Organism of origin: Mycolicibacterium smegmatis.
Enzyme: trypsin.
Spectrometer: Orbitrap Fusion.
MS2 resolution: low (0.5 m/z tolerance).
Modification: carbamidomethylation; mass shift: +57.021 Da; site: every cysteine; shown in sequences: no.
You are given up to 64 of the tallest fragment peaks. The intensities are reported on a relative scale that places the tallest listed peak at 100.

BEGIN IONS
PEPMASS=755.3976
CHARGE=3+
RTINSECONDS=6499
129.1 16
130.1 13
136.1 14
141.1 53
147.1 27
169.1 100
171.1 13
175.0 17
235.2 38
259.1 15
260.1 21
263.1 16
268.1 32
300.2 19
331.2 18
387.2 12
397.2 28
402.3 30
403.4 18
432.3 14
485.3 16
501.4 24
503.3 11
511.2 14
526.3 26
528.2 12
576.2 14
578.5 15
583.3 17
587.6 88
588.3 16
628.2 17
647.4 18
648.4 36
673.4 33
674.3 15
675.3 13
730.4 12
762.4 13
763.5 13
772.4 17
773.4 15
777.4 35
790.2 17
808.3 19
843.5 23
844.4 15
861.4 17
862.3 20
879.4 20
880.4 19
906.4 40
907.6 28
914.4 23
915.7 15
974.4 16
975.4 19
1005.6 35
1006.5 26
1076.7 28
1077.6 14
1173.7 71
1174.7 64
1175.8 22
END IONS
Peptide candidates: {"YVNSQTDALVPAVEEFVAAIK": "high, 99%"}
Modified residues: none; Calculated mass: 2263.1736 Da; Error: -1.2 ppm; Explained intensity: 51%; Bond coverage: 14 of 20; Measured neutral mass: 2263.171 Da
Interpreted peaks: y1-H2O+ at 129.1, imm Y at 136.1, y1+ at 147.1, a2+ at 235.2, y2+ at 260.1, b2+ at 263.1, y3+ at 331.2, y4+ at 402.3, y5+ at 501.4, y9++ at 503.3, y11-H2O++ at 578.5, y11++ at 587.6, y6+ at 648.4, y7+ at 777.4, b7+ at 808.3, b8-H2O+ at 861.4, b8+ at 879.4, y8+ at 906.4, y8+ isotope at 907.6, b9-H2O+ at 974.4, b9-NH3+ at 975.4, y9+ at 1005.6, y9+ isotope at 1006.5, y10+ at 1076.7, y10+ isotope at 1077.6, y11+ at 1173.7, y11+ isotope at 1174.7